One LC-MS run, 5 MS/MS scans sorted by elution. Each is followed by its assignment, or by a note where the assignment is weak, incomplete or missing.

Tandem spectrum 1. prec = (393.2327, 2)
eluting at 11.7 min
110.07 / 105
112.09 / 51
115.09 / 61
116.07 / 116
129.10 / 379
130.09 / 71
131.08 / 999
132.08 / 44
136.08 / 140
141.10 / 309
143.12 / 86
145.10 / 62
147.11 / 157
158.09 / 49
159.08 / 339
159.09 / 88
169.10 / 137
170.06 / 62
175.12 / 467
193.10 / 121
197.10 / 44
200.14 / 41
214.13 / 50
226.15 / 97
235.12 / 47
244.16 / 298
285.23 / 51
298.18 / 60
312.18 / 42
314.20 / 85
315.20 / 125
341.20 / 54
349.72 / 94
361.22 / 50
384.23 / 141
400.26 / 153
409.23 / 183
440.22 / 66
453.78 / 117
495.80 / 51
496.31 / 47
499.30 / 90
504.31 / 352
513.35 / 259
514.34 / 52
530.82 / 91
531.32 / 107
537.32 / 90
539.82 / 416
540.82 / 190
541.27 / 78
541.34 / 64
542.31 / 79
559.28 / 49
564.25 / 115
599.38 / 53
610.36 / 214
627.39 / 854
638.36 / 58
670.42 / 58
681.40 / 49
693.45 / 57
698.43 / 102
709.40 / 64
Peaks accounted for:
m/z 147.11: y1
m/z 244.16: y2
m/z 400.26: y3
m/z 513.35: y4
m/z 627.39: y5
m/z 314.20: y5(2+)
m/z 698.43: y6
m/z 349.72: y6(2+)
m/z 159.08: b2
m/z 129.10: y1-18
m/z 130.09: y1-17
m/z 226.15: y2-18
m/z 610.36: y5-17
m/z 681.40: y6-17
m/z 341.20: y6-17(2+)
m/z 131.08: a2
m/z 384.23: int. NLR
m/z 112.09: R-17 immonium
m/z 132.08: a2 13C
Proposed peptide: SANLRPK (near certain, 99%)
Modified residues: none
Backbone bonds with an ion: 6 of 6
Taxon: Homo sapiens

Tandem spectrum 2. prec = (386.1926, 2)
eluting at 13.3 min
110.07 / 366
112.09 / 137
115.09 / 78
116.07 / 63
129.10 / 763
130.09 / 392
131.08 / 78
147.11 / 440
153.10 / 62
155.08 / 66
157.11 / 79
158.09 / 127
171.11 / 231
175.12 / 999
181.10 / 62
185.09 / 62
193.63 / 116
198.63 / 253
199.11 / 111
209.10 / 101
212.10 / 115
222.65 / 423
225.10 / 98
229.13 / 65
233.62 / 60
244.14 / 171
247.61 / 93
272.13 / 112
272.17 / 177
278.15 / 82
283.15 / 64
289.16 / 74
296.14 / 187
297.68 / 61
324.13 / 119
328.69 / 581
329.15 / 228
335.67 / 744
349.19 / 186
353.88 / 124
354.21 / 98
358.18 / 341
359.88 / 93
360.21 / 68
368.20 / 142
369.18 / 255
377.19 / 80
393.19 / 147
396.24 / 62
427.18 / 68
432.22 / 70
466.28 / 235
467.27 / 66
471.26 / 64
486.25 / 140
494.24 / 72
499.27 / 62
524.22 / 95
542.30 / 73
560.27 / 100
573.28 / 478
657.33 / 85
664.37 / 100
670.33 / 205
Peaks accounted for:
m/z 147.11: y1
m/z 278.15: y2
m/z 349.19: y3
m/z 486.25: y4
m/z 573.28: y5
m/z 670.33: y6
m/z 335.67: y6(2+)
m/z 199.11: b2
m/z 212.10: b4(2+)
m/z 494.24: b5
m/z 129.10: y1-18
m/z 130.09: y1-17
m/z 181.10: b2-18
m/z 171.11: a2
m/z 296.14: int. SHA
m/z 393.19: int. PSHA
m/z 427.18: int. SHAM
m/z 524.22: int. PSHAM
m/z 110.07: H immonium
Proposed peptide: TPSHAMK (near certain, 99%)
Modified residues: none
Backbone bonds with an ion: 6 of 6
Taxon: Homo sapiens

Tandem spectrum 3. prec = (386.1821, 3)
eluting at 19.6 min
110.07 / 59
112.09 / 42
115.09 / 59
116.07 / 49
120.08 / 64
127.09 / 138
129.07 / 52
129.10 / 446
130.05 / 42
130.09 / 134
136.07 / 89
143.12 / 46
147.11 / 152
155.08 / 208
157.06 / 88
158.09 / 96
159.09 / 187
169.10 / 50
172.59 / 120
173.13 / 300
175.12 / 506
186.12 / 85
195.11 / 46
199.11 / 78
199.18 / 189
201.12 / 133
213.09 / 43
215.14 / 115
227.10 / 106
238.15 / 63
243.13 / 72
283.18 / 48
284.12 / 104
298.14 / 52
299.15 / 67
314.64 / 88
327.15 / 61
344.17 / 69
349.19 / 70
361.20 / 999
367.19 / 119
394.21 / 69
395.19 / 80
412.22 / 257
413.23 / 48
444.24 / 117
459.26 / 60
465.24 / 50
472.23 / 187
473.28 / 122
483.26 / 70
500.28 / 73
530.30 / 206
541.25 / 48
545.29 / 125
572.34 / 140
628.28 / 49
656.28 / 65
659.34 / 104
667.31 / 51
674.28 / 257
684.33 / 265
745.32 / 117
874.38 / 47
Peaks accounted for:
m/z 175.12: y1
m/z 361.20: y2
m/z 472.23: y3
m/z 674.28: y5
m/z 745.32: y6
m/z 874.38: y7
m/z 186.12: b2
m/z 283.18: b3
m/z 412.22: b4
m/z 483.26: b5
m/z 158.09: y1-17
m/z 344.17: y2-17
m/z 172.59: y2-17(2+)
m/z 541.25: y4-18
m/z 656.28: y5-18
m/z 169.10: b2-17
m/z 394.21: b4-18
m/z 395.19: b4-17
m/z 465.24: b5-18
m/z 667.31: b7-18
m/z 127.09: int. GP-28
m/z 155.08: int. GP
m/z 199.11: int. PE-28
m/z 227.10: int. PE
m/z 284.12: int. GPE
m/z 298.14: int. PEA
m/z 112.09: R-17 immonium
m/z 159.09: W immonium
Proposed peptide: KGPEADSE[Dehydrated]WR (toss-up, 55%); else KGPEADS[Dehydrated]EWR (long shot, 25%); else KGPEAD[Dehydrated]SEWR (long shot, 5%)
The site of the modification is ambiguous.
Taxon: Homo sapiens

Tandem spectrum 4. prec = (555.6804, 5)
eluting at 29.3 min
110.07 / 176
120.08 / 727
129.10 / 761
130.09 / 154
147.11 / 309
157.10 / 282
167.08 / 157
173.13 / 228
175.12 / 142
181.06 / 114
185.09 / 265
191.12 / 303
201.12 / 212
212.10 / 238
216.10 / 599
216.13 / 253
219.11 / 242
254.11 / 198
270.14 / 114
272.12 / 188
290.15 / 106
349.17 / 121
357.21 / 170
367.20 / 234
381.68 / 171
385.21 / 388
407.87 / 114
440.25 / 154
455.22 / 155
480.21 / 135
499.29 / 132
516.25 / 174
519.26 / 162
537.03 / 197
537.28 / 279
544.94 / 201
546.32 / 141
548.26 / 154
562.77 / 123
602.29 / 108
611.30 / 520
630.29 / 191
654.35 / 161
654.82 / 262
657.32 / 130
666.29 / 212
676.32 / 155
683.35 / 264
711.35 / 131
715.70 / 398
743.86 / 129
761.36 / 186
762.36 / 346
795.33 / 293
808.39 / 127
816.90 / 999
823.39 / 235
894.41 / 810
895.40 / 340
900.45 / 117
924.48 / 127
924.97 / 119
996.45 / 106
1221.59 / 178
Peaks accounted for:
m/z 147.11: y1
m/z 349.17: y3
m/z 657.32: y7
m/z 900.45: y9
m/z 519.26: y10(2+)
m/z 562.77: y11(2+)
m/z 1221.59: y12
m/z 611.30: y12(2+)
m/z 407.87: y12(3+)
m/z 654.82: y13(2+)
m/z 711.35: y14(2+)
m/z 816.90: y16(2+)
m/z 544.94: y16(3+)
m/z 924.48: y18(2+)
m/z 654.35: y19(3+)
m/z 683.35: y20(3+)
m/z 715.70: y21(3+)
m/z 185.09: b2
m/z 272.12: b3
m/z 385.21: b4
m/z 516.25: b5
m/z 630.29: b6
m/z 129.10: y1-18
m/z 130.09: y1-17
m/z 602.29: y12-18(2+)
m/z 808.39: y16-17(2+)
m/z 167.08: b2-18
m/z 254.11: b3-18
m/z 367.20: b4-18
m/z 157.10: a2
m/z 357.21: a4
m/z 173.13: int. SL-28
m/z 201.12: int. SL
m/z 212.10: int. NP
m/z 216.13: int. SK
m/z 110.07: H immonium
Proposed peptide: PSSLMNPSLSKPNISPSHSRPPGGSDK (near certain, 99%)
Modified residues: none
Backbone bonds with an ion: 18 of 26
Taxon: Homo sapiens

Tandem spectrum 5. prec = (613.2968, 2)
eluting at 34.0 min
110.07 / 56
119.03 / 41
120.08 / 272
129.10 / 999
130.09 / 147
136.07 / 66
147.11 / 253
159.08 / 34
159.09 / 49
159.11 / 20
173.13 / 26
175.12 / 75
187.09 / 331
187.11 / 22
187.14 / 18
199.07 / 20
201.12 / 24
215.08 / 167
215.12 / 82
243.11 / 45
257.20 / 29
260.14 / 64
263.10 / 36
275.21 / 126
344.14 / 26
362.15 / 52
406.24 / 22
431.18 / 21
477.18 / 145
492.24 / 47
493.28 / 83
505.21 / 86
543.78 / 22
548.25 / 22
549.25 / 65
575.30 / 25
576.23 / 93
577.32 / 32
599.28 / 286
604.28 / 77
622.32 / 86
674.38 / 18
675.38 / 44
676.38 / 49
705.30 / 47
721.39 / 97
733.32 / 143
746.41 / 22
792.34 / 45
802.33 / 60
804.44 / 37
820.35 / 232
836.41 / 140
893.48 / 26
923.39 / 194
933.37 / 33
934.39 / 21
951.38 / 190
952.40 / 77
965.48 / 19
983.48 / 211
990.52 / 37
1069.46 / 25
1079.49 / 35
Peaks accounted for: no ion series assigned
Proposed peptide: no peptide assigned

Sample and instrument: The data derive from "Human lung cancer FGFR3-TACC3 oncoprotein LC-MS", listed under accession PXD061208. The biological source of the sample is Homo sapiens. Protease used: trypsin. The peptide ions were fragmented by HCD; the mass spectrometer was Orbitrap Exploris 480.